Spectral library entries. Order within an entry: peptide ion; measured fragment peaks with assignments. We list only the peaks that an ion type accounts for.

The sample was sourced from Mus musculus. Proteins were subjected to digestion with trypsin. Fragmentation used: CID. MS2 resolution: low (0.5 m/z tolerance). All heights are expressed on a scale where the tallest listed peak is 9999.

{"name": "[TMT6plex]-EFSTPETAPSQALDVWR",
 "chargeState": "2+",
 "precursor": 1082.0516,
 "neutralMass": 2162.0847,
 "peaks": [[359.3,1034,"b1"],[460.4,1398,"y3"],[478.2,479,"a2"],[506.3,912,"b2"],[593.4,1075,"b3"],[666.4,748,"a4"],[676.4,1072,"b4-18"],[694.4,3515,"b4"],[920.5,1334,"b6"],[1003.6,809,"b7-18"],[1021.4,1130,"b7"],[1071.6,4236,"y9"],[1073.0,1553,"precursor-18^2+"],[1092.6,1289,"b8"],[1142.6,1511,"y10"],[1243.7,1775,"y11"],[1469.7,9999,"y13"],[1470.8,768,"y13 isotope"],[1475.7,475,"b12"],[1657.8,1126,"y15"],[1703.8,2553,"b14"],[1804.9,1172,"y16"]]}
Est. probability: 0.99

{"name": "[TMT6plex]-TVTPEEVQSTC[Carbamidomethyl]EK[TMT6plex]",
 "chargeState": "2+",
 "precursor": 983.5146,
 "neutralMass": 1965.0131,
 "peaks": [[430.3,2930,"b2"],[531.4,4262,"b3"],[665.4,1774,"y3"],[766.4,3830,"y4"],[853.4,3686,"y5"],[886.4,4189,"b6"],[1113.6,1925,"b8"],[1435.8,9999,"y10"]]}
Est. probability: 0.99

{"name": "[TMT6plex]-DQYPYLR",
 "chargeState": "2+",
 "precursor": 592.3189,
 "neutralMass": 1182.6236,
 "peaks": [[175.1,1366,"y1"],[271.2,826,"y2-17"],[345.2,7423,"b1"],[434.3,572,"y3-17"],[473.3,3235,"b2"],[531.3,2148,"y4-17"],[548.3,3476,"y4"],[583.5,4792,"precursor-18^2+"],[608.4,1411,"a3"],[636.4,8166,"b3"],[711.4,2133,"y5"],[733.4,633,"b4"],[821.6,756,"y6-18"],[822.5,1449,"y6-17"],[839.5,9999,"y6"],[868.5,763,"a5"],[896.5,9039,"b5"],[981.5,1952,"a6"],[1009.6,7869,"b6"]]}
Est. probability: 0.99